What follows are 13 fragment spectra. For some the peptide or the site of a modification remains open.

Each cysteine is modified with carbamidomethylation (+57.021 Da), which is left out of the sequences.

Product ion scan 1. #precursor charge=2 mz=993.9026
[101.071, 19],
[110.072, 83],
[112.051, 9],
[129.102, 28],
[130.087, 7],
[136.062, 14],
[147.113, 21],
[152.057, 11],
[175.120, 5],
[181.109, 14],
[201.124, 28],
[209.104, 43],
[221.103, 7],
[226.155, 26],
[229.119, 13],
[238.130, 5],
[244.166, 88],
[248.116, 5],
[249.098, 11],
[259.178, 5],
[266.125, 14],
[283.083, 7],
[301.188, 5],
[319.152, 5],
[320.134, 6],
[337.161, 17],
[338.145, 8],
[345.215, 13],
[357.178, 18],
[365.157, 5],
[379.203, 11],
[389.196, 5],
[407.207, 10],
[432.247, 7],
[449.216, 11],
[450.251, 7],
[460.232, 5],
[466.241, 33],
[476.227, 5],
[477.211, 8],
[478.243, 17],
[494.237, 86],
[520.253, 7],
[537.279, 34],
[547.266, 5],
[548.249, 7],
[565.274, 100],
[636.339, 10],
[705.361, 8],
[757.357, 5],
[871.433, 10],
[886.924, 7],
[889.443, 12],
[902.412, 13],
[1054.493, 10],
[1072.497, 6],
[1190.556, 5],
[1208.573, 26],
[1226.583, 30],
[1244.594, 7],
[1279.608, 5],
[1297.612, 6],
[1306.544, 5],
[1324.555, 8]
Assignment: DIQHAPGS[Phospho]NPSS[Phospho]GFSTPK, 55%; alternatively DIQHAPGS[Phospho]NPS[Phospho]SGFSTPK, 40%; alternatively DIQHAPGSNPS[Phospho]S[Phospho]GFSTPK, 5%
These differ only in where the modification sits.
Measured neutral mass: 1985.791 Da
Fragment annotation (best match):
| m/z | ion |
|---|---|
| 565.274 | b5 |
| 244.166 | y2 |
| 494.237 | b4 |
| 110.072 | immonium H |
| 209.104 | internal-HA |
| 537.279 | a5 |
| 466.241 | a4 |
| 129.102 | y1-H2O |
| 201.124 | a2 |
| 226.155 | y2-H2O |
| 147.113 | y1 |
| 101.071 | immonium Q |
| 357.178 | b3 |
| 337.161 | internal-QHA |
| 181.109 | internal-HA-CO |
| 266.125 | internal-QH |
| 345.215 | y3 |
| 229.119 | b2 |
| 902.412 | b9-H3PO4 |
| 889.443 | y9-H3PO4 |
| 636.339 | y6 |
| 705.361 | y7-H3PO4 |
| 477.211 | b4-NH3 |
| 1324.555 | y13-H3PO4 |
| 548.249 | b5-NH3 |
| 432.247 | y4 |
| 450.251 | internal-IQHA |
| 130.087 | y1-NH3 |
| 547.266 | b5-H2O |
| 238.130 | internal-QH-CO |
| 476.227 | b4-H2O |

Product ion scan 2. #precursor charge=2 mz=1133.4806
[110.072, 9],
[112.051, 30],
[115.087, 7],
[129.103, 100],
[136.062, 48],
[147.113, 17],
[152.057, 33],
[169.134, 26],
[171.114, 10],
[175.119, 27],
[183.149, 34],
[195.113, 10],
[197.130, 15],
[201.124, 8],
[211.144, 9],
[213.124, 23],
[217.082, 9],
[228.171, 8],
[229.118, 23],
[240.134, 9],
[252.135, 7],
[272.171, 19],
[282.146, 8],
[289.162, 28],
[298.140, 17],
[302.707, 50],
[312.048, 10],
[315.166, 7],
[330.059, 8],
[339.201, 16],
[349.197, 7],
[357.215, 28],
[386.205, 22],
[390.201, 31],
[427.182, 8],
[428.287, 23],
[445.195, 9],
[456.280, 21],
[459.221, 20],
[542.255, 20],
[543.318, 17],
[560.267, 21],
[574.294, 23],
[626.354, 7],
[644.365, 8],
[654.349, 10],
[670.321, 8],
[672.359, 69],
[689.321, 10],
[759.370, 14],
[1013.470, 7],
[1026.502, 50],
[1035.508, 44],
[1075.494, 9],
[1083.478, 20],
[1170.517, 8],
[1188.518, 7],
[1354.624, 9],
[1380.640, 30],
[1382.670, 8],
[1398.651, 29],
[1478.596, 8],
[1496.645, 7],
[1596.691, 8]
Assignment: KVEVSEPLSGSES[Phospho]AGATS[Phospho]GGEK, 45%; alternatively KVEVSEPLSGS[Phospho]ESAGATS[Phospho]GGEK, 25%; alternatively KVEVSEPLS[Phospho]GSESAGATS[Phospho]GGEK, 20%
These differ only in where the modification sits.
Measured neutral mass: 2264.947 Da
Fragment annotation (best match):
| m/z | ion |
|---|---|
| 129.103 | y1-H2O |
| 672.359 | b6 |
| 390.201 | y4 |
| 357.215 | b3 |
| 428.287 | a4 |
| 560.267 | y6-H3PO4 |
| 456.280 | b4 |
| 459.221 | y5-H3PO4 |
| 543.318 | b5 |
| 147.113 | y1 |
| 339.201 | b3-H2O |
| 759.370 | y9-H3PO4 |
| 654.349 | b6-H2O |
| 445.195 | internal-EVSE |
| 211.144 | b2-NH3 |
| 228.171 | b2 |
| 1382.670 | b14-H3PO4 |
| 644.365 | a6 |
| 315.166 | y3-H2O |
| 1496.645 | y16-H3PO4 |

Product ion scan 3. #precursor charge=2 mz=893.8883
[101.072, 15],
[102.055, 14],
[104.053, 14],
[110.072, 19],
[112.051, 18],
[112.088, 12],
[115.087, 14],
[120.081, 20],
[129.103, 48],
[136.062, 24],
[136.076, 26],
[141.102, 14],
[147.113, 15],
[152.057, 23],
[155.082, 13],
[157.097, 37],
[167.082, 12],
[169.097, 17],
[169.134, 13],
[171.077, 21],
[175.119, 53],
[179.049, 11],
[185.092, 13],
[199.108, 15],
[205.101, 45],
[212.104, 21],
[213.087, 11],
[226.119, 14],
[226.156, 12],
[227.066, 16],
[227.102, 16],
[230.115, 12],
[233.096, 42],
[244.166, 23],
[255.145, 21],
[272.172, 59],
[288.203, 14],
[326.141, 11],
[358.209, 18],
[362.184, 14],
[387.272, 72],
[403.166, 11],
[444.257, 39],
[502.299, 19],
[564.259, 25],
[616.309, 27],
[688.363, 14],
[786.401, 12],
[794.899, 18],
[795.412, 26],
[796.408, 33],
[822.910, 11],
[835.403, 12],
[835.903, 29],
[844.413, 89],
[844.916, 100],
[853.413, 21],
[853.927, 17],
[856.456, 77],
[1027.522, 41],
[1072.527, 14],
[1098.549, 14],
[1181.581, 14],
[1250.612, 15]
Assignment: TMTS[Phospho]STAGNPAADDLRV, 40%; alternatively TMTSST[Phospho]AGNPAADDLRV, 25%; alternatively TMT[Phospho]SSTAGNPAADDLRV, 15%; alternatively TMTSS[Phospho]TAGNPAADDLRV, 15%
These differ only in where the modification sits.
Measured neutral mass: 1785.762 Da
Fragment annotation (best match):
| m/z | ion |
|---|---|
| 856.456 | y8 |
| 387.272 | y3 |
| 205.101 | a2 |
| 233.096 | b2 |
| 1027.522 | y10 |
| 212.104 | internal-TAG-H2O |
| 502.299 | y4 |
| 1181.581 | y12-H2O |
| 688.363 | y6 |
| 1098.549 | y11 |
| 104.053 | immonium M |
| 230.115 | internal-TAG |
| 112.088 | immonium R-NH3 |
| 403.166 | b4-H3PO4 |

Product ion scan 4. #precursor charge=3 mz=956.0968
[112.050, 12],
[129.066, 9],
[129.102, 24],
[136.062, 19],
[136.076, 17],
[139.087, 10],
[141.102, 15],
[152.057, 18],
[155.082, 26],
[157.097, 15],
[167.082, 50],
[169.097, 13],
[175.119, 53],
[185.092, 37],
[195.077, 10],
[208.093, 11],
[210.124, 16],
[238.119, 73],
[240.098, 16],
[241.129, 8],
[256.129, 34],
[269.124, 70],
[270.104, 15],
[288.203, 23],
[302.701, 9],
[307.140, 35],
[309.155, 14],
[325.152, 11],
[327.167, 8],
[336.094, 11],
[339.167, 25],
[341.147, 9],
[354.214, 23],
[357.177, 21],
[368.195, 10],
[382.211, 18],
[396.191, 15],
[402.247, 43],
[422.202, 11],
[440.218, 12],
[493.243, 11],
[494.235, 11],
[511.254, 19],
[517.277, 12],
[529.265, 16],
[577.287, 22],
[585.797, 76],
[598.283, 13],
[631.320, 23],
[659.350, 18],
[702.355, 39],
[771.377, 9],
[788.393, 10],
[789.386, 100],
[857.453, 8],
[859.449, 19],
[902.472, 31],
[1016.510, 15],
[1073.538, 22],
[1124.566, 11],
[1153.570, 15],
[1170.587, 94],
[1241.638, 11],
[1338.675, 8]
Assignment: unknown
Measured neutral mass: 2865.269 Da

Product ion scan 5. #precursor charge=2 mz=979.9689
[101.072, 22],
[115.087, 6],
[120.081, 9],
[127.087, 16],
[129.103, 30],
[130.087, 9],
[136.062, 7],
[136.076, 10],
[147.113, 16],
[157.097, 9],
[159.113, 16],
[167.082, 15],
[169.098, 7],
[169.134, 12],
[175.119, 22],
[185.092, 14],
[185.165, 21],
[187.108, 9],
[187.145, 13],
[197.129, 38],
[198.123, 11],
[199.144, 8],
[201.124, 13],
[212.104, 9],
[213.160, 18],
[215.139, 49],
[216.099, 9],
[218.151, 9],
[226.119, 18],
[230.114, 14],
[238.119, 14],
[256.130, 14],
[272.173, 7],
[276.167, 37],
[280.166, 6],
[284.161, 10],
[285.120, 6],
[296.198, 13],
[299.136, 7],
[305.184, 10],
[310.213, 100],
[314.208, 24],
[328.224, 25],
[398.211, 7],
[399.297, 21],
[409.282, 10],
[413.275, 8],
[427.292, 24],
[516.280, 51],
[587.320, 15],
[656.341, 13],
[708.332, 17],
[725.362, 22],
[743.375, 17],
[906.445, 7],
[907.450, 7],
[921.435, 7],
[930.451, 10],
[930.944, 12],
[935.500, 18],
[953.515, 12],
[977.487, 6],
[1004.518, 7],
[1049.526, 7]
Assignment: LTLVVTNS[Phospho]PLSS[Phospho]APNSAK, 80%; alternatively LTLVVTNS[Phospho]PLS[Phospho]SAPNSAK, 10%; alternatively LTLVVT[Phospho]NSPLSS[Phospho]APNSAK, 10%
These differ only in where the modification sits.
Measured neutral mass: 1957.923 Da
Fragment annotation (best match):
| m/z | ion |
|---|---|
| 310.213 | b3-H2O |
| 516.280 | y5 |
| 215.139 | b2 |
| 197.129 | b2-H2O |
| 129.103 | y1-H2O |
| 328.224 | b3 |
| 314.208 | internal-TLV |
| 427.292 | b4 |
| 185.165 | internal-LV-CO |
| 399.297 | a4 |
| 213.160 | internal-LV |
| 743.375 | y8-H3PO4 |
| 147.113 | y1 |
| 587.320 | y6 |
| 656.341 | y7-H3PO4 |
| 201.124 | y2-NH3 |
| 296.198 | internal-TLV-H2O |
| 187.145 | a2 |
| 953.515 | y10-H3PO4 |
| 409.282 | b4-H2O |
| 305.184 | y3 |
| 130.087 | y1-NH3 |
| 216.099 | internal-TN |
| 212.104 | internal-PN |
| 218.151 | y2 |
| 413.275 | internal-TLVV |
| 199.144 | internal-VV |
| 169.098 | internal-AP |
| 299.136 | internal-PNS |

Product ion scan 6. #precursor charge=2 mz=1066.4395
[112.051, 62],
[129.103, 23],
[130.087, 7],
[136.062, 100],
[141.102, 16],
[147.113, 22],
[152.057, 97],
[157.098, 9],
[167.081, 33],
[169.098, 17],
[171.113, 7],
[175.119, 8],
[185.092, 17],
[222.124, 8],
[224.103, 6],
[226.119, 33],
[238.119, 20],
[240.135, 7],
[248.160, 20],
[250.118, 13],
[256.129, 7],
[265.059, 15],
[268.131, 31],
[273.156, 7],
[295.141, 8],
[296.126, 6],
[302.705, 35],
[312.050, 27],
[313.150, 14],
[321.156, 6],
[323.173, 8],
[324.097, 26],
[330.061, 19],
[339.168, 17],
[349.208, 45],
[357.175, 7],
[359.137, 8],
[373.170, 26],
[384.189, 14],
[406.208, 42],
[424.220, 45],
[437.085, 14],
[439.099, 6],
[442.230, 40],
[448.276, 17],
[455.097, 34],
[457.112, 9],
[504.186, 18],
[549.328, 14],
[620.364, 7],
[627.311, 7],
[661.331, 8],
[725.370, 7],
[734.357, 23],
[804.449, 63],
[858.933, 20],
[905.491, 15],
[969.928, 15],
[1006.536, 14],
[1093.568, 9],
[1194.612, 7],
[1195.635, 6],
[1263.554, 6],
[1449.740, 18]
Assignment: no reliable match
Measured neutral mass: 2130.864 Da

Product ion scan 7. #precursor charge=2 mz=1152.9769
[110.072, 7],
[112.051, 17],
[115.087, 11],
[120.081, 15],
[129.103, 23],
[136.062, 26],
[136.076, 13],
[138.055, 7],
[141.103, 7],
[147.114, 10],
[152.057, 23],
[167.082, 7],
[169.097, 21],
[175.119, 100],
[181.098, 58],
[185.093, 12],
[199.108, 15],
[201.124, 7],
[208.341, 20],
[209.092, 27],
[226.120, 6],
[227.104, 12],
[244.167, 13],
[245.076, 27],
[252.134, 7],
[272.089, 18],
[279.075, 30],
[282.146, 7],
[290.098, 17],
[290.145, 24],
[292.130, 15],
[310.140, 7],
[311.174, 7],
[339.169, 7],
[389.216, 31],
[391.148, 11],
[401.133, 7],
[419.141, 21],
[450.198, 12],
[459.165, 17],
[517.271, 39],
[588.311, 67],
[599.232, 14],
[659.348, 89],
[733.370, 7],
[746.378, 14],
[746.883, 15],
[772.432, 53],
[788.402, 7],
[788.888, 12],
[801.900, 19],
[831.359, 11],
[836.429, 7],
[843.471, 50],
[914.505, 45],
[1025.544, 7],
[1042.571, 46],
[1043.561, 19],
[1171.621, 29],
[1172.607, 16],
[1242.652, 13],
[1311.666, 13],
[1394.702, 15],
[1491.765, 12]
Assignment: no reliable match
Measured neutral mass: 2303.939 Da

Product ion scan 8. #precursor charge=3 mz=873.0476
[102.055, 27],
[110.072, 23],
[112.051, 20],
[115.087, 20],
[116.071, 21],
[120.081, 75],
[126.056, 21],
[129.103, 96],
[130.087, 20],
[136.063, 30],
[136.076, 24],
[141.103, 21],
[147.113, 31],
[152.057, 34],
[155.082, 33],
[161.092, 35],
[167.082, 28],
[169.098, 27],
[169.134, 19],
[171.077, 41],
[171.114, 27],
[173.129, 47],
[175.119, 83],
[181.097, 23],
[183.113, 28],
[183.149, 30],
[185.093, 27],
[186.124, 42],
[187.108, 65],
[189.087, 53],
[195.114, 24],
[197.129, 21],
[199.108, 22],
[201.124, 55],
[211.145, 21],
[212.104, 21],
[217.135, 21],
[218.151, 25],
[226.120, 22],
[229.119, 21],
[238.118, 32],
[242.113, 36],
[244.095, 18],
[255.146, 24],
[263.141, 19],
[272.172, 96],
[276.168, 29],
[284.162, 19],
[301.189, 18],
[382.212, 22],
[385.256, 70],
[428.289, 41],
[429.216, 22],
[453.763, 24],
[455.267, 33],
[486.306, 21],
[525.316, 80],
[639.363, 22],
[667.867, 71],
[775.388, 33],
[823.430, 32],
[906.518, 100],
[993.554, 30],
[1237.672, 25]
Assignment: not identified
Measured neutral mass: 2616.121 Da

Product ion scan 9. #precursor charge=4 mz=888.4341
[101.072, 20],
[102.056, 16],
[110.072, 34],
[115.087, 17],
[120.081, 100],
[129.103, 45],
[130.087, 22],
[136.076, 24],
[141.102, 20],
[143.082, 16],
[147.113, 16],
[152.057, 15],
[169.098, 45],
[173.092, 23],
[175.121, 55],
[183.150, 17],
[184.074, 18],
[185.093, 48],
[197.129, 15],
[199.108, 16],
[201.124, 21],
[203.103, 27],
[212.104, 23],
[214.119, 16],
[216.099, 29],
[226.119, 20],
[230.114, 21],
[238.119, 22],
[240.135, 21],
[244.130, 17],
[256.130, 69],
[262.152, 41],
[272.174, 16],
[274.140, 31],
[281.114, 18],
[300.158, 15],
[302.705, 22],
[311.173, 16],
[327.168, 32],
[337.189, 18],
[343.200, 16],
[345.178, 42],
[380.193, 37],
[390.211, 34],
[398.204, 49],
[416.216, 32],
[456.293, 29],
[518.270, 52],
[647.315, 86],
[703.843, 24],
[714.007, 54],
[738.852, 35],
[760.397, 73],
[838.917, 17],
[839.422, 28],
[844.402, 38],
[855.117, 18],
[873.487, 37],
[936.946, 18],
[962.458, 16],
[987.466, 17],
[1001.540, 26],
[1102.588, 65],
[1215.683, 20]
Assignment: none found
Measured neutral mass: 3549.707 Da

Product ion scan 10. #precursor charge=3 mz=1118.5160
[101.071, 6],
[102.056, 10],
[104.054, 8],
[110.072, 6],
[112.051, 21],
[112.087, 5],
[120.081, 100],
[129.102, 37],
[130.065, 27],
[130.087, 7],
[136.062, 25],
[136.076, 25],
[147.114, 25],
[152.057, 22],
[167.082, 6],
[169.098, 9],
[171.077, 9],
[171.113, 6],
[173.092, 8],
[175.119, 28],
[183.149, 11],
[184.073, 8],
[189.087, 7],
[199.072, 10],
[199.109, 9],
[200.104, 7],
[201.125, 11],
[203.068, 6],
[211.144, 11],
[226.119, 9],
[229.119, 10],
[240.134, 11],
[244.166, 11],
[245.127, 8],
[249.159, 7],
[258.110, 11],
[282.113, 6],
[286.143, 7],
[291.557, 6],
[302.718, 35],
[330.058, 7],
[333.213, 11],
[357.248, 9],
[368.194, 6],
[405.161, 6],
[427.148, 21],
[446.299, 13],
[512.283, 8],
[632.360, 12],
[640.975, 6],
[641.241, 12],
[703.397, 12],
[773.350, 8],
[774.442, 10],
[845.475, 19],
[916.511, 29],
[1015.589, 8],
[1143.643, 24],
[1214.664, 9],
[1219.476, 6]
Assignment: none found
Measured neutral mass: 3352.526 Da

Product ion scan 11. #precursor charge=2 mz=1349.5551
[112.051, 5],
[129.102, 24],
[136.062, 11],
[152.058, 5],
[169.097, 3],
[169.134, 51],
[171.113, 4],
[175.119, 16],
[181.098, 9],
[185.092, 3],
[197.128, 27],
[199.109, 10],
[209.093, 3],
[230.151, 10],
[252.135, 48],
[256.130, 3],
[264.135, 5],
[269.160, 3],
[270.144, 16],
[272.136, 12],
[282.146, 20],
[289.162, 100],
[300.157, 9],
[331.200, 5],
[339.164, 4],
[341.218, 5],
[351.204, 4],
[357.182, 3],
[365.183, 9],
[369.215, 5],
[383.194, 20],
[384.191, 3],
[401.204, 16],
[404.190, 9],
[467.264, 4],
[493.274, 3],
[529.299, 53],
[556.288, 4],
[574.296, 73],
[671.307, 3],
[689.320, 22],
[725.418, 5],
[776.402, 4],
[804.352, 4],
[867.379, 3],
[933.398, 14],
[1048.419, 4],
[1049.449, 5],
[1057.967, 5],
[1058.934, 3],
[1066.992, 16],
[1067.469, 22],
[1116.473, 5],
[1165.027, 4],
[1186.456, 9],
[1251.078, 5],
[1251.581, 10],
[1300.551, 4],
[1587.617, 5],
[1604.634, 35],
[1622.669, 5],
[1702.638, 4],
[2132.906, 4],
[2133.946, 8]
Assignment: unassigned
Measured neutral mass: 2697.096 Da

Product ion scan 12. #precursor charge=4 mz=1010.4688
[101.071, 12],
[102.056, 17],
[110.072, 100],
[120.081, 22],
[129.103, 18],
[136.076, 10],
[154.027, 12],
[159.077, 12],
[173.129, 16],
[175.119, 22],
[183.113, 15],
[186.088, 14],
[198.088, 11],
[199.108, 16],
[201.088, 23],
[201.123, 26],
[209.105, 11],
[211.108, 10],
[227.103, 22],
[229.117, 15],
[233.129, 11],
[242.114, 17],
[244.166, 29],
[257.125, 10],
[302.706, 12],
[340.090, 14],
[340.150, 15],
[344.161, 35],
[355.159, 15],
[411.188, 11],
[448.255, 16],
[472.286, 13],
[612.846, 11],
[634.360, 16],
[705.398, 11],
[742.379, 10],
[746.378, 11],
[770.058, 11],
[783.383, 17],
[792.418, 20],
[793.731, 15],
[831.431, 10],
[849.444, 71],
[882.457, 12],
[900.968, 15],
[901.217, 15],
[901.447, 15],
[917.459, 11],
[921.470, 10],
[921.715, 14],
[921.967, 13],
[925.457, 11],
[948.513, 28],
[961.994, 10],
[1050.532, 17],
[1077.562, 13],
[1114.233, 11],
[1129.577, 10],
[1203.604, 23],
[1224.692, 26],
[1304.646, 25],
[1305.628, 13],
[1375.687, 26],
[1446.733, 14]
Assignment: unassigned
Measured neutral mass: 4037.846 Da

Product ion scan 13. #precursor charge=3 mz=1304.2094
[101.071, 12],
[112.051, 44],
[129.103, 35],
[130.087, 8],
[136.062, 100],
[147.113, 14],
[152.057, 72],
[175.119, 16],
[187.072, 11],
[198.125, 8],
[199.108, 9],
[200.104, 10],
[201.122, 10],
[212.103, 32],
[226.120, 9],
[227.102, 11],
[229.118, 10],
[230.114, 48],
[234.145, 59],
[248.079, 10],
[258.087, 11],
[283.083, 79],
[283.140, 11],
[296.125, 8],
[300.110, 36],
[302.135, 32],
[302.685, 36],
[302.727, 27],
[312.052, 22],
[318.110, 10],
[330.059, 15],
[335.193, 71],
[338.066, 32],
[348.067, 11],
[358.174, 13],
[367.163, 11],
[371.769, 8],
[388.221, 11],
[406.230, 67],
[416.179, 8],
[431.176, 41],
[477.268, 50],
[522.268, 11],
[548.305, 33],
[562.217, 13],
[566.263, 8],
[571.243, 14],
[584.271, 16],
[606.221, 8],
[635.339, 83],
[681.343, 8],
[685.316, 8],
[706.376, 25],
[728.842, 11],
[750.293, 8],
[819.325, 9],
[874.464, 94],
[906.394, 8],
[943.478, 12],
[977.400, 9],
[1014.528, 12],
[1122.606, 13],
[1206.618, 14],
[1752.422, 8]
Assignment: no confident match
Measured neutral mass: 3909.606 Da

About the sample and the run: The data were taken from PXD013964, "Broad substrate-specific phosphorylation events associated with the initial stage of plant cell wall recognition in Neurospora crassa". Sample species: Neurospora crassa. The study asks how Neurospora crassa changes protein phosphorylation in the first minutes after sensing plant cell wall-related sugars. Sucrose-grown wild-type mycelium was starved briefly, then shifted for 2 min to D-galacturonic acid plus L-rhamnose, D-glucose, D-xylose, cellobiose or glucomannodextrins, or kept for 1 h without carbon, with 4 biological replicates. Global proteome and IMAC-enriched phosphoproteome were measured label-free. MS used: Q Exactive.